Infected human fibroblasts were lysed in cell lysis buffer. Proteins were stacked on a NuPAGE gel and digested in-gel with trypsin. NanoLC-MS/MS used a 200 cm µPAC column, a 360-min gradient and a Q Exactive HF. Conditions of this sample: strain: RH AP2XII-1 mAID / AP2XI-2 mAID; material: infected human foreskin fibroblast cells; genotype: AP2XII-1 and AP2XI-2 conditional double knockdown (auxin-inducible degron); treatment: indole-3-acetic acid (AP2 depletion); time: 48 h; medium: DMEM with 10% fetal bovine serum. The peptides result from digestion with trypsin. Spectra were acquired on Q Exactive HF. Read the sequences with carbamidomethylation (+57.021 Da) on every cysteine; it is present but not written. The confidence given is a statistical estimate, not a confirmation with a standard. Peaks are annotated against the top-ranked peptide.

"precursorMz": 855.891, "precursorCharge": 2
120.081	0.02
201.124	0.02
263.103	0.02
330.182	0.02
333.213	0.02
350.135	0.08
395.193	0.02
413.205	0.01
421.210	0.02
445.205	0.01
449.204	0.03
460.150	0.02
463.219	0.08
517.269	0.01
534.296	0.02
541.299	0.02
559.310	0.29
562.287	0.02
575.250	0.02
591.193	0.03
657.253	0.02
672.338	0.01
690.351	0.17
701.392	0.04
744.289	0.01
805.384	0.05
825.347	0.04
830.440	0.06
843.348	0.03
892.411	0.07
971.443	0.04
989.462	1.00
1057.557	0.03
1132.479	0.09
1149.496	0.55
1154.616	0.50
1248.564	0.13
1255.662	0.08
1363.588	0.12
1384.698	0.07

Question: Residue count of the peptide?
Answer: 15 residues long.

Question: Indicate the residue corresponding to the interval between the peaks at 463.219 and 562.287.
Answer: Between the peaks lies a gap of 99.068, matching valine (V), for which the residue mass is 99.068.

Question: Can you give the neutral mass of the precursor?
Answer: 1709.767 Da = 2 × (m/z − 1.00728).

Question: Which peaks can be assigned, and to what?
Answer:
mz,ion
333.213,y3
559.310,y5
690.351,y6
805.384,y7
892.411,y8
989.462,y9
1149.496,y10
575.250,y10²⁺
1248.564,y11
1363.588,y12
201.124,b2
463.219,b4
562.287,b5
541.299,y5-H2O
672.338,y6-H2O
971.443,y9-H2O
1132.479,y10-NH3
330.182,b3-H2O
445.205,b4-H2O
534.296,a5
263.103,FD internal
350.135,SFD internal
413.205,PESV internal
449.204,SFDV internal
460.150,CPSD internal
657.253,PSDMPE internal
120.081,immonium F

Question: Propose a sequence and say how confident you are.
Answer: LSFDVCPSDMPESVK [99%]

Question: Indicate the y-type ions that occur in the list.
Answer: y3, y5, y6, y7, y8, y9, y10, y11 and y12.

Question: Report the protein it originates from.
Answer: cAMP-dependent protein kinase (BN1205_058750, A0A0F7UTN6, Toxoplasma gondii), residues 631 to 645; it is shared, with other genes numbering 4.

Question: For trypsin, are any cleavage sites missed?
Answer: Zero missed sites.